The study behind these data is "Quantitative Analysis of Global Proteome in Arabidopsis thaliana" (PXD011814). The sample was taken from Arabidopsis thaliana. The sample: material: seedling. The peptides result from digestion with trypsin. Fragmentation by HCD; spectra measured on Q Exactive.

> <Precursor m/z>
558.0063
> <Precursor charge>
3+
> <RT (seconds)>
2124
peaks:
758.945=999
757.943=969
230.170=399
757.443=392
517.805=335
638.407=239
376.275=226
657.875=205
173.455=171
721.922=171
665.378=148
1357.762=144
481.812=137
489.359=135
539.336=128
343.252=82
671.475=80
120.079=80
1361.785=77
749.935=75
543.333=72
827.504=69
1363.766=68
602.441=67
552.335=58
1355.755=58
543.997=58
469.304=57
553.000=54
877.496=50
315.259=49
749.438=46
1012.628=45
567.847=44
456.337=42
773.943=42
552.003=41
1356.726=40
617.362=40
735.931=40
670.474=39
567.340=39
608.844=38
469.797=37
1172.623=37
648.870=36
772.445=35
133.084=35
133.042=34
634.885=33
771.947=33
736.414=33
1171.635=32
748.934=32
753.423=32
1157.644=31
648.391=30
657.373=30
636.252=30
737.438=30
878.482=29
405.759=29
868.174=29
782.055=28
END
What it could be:
  [+229.1629]-LLTLINDVYK[+229.1629] + a sodium ion in place of a proton (+21.982 Da) (site open)	0.90
Precursor neutral mass: 1670.997 Da
Assignments:
- cleaved tag, 230.170
- a1, 315.259
- b1, 343.252
- y1, 376.275
- b2, 456.337
- y2, 539.336
- p-18^3, 552.003
- p-17^3, 552.335
- y8^2, 608.844
- y3, 638.407
- y9^2, 665.378
- b4, 670.474